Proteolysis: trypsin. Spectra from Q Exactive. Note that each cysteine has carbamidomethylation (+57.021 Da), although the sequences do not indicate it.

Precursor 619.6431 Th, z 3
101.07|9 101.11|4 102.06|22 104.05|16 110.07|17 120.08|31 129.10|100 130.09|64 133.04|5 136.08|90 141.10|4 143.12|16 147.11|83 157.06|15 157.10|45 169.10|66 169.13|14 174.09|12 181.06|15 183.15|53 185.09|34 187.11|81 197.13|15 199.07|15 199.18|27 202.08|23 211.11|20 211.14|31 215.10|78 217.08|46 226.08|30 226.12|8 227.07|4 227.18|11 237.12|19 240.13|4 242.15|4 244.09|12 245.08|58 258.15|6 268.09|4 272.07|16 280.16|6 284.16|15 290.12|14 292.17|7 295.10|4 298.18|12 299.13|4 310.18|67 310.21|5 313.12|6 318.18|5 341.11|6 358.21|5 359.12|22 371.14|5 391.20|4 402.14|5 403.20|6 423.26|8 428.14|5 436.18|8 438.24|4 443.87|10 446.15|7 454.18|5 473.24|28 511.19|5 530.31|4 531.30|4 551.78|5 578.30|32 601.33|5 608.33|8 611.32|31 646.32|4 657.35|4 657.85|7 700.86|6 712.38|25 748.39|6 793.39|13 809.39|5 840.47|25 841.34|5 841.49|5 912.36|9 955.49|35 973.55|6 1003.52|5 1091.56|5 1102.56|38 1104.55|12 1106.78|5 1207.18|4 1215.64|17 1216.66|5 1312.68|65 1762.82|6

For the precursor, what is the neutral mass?
Multiplying (m/z − 1.00728) by 3 gives a neutral mass of 1855.907 Da.

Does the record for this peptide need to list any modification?
No, there is none to report.

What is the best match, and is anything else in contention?
VDENSPLFDKTGMLYK
Certainty: 99%

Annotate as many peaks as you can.
129.10: y1-H2O, 136.08: immonium Y, 147.11: y1, 187.11: a2, 215.10: b2, 310.18: y2, 1312.68: y11, 130.09: y1-NH3, 245.08: int(DE), 183.15: int(PL-CO), 217.08: int(DE-CO), 157.10: int(SP-CO), 1102.56: y9, 955.49: y8, 185.09: int(SP), 611.32: y5, 211.14: int(PL), 120.08: immonium F, 226.08: int(EN-H2O), 473.24: int(PLFD), 840.47: y7, 712.38: y6, 202.08: int(NS), 102.06: immonium E, 359.12: int(DEN), 1215.64: y10, 104.05: immonium M, 290.12: int(TGM), 174.09: int(NS-CO), 298.18: int(SPL), 244.09: int(EN), 608.33: y10++, 423.26: y3, 292.17: y2-H2O, 446.15: int(DENS), 280.16: int(SPL-H2O), 748.39: y13-H2O++, 403.20: int(TGML), 341.11: int(DEN-H2O), 601.33: int(PLFDK), 358.21: int(PLF), 551.78: y9++, 227.07: int(DE-H2O), 299.13: int(NSP), 391.20: int(FDK), 101.11: immonium K

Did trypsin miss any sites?
1 found, after K10.